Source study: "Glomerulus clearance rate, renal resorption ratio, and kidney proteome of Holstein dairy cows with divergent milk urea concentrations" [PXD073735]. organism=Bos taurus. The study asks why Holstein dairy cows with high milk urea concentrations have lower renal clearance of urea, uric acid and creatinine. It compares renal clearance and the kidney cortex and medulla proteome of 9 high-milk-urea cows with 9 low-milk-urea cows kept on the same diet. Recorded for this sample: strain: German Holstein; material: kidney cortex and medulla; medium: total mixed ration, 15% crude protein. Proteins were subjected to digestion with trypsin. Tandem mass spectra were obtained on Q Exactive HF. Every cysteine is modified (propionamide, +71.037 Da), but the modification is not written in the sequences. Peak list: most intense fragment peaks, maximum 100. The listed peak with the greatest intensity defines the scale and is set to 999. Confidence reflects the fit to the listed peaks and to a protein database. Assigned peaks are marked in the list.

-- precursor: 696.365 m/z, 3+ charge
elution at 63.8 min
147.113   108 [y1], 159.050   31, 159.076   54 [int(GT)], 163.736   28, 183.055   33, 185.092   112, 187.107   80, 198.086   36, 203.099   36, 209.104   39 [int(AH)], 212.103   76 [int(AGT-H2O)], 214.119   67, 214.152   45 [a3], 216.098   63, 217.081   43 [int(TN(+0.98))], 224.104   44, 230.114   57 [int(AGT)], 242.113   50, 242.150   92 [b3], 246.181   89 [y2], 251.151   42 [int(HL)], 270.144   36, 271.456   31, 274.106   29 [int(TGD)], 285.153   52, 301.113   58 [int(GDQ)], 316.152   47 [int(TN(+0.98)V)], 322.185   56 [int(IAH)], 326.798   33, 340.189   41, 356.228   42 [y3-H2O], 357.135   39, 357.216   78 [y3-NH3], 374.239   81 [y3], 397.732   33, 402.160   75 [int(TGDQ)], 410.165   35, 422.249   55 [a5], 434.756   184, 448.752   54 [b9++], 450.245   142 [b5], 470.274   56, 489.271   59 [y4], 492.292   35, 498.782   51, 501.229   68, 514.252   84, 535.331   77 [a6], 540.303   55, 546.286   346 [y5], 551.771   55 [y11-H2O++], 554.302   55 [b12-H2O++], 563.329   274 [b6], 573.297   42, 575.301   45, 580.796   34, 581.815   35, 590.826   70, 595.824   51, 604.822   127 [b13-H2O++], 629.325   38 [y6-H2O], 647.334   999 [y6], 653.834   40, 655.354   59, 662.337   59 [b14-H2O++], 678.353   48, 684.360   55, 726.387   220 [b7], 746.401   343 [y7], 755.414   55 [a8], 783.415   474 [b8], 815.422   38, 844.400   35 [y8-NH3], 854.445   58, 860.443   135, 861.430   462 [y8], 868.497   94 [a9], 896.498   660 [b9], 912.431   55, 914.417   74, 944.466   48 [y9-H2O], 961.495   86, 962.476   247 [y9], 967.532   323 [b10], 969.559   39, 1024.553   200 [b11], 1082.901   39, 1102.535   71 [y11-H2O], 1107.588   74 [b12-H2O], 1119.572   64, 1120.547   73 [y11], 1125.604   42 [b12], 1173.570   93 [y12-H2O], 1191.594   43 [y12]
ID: AGIAHLYGIAGTTN(+0.98)VTGDQVK
How sure: 98%
Alternatives: nothing close
Theoretical neutral mass: 2086.0695 Da
Cleavages seen: 17 of 20
Order not shown by the fragments: A1-I3, A4-H5